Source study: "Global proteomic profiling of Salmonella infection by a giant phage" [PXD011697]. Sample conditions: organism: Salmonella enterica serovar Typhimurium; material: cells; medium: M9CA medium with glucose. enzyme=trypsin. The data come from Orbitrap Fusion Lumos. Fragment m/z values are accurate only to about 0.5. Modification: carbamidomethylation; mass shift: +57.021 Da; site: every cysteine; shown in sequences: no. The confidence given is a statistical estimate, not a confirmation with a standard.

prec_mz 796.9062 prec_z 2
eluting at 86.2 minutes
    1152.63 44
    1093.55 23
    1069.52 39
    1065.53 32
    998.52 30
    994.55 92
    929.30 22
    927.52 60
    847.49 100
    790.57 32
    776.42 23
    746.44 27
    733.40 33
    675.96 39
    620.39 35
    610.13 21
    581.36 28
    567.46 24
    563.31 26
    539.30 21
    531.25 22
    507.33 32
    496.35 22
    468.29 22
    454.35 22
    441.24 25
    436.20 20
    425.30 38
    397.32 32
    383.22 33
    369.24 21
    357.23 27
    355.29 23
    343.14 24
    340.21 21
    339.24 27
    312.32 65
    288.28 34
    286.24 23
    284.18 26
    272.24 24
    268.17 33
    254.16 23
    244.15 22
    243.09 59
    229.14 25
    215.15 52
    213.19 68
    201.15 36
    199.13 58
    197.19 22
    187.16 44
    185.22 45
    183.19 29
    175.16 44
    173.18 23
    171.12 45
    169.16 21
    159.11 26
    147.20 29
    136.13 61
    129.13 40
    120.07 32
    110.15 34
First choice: (+26)-TDPTSAFGGIIAFNR - highly likely
Mods: an acetaldehyde adduct on the N-terminus
Theoretical neutral mass: 1591.7995 Da
Precursor error: -1.0 ppm
Bond coverage: 11 of 14
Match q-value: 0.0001
Precursor neutral mass: 1591.798 Da
Order taken from the database: T1-D2, G9-I10, F13-N14
Fragment ions: 120.07 imm(F), 175.16 y1, 215.15 a2, 243.09 b2, 272.24 y2-NH3, 340.21 b3, 436.20 y3, 441.24 b4, 507.33 y4, 581.36 b6-H2O, 620.39 y5, 675.96 y13²⁺, 733.40 y6 or y14²⁺, 746.44 b7, 790.57 y7, 847.49 y8, 994.55 y9, 1065.53 y10, 1152.63 y11